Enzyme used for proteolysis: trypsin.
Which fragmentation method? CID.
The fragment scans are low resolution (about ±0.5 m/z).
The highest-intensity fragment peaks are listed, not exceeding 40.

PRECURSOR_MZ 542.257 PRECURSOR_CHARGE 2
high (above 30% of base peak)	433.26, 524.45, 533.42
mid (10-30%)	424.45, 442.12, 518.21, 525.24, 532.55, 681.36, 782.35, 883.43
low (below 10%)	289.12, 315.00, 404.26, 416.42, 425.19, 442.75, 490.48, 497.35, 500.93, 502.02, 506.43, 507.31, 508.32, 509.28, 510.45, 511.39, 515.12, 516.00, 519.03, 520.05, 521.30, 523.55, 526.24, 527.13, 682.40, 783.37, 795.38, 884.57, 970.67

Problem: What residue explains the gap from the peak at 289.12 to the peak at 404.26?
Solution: Difference 115.14, in line with aspartate (D) (residue mass 115.03).

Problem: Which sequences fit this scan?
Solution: ISTTYNDNR (prob. 99%)

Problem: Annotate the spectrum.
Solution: 289.12 y2 +NR; 404.26 y3 +D; 518.21 y4 +N; 681.36 y5 +Y; 782.35 y6 +T; 883.43 y7 +T; 442.12 y7^2; 795.38 b7; 433.26 y7-H2O^2; 533.42 prec-H2O^2; 519.03 y4 isotope; 682.40 y5 isotope; 783.37 y6 isotope; 884.57 y7 isotope

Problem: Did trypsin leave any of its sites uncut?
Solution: None were missed.